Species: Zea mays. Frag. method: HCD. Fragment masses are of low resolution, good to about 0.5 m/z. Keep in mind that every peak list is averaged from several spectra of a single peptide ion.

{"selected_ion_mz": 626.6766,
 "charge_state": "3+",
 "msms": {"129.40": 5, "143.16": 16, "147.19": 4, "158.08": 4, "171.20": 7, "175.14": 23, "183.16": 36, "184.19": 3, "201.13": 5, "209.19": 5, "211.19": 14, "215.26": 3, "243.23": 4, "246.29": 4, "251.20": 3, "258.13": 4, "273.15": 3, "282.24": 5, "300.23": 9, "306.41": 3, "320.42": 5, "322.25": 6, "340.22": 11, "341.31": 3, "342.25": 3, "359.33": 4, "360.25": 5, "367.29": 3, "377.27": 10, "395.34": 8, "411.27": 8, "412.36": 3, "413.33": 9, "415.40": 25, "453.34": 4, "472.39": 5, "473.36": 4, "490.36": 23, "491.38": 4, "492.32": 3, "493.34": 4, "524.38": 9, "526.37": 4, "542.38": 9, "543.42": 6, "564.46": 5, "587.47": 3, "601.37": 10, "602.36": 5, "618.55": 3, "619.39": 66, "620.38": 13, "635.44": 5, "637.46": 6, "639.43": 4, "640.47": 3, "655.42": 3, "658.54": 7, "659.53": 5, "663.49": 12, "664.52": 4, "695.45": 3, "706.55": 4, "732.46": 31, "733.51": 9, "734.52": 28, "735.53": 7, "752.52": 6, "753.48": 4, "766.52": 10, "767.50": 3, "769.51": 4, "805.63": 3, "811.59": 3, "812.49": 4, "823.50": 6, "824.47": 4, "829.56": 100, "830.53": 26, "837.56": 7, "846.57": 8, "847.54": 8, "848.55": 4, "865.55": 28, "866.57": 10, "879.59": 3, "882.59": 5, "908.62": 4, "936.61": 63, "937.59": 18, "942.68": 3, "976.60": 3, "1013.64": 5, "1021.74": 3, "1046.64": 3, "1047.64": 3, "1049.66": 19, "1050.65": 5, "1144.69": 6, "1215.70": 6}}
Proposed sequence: AVEILHAMAIPIELSDR
Posterior probability: 0.99
Chemical formula: C83H140N22O25S; Theoretical neutral mass: 1877.0081 Da
Peak identities: y7 829.56, y5 619.39, b9 936.61, y6 732.46, b7 734.52, b8 865.55, y7 iso1 830.53, y7^2 415.40, y4 490.36, y1 175.14, b10 1049.66, b9 iso1 937.59, a2 143.16, y5 iso1 620.38, b6 663.49, y5-H2O 601.37, y3 377.27, b8 iso1 866.57, b3 300.23, b4 413.33, b8-H2O 847.54, b4-H2O 395.34, b2 171.20, b7 iso1 735.53, y11 1215.70, y10 1144.69, b10 iso1 1050.65, b3-H2O 282.24, y3-NH3 360.25, y9 1013.64, y7-NH3 812.49, y4 iso1 491.38, b6 iso1 664.52, b5 526.37, b8-H2O iso1 848.55, y8 942.68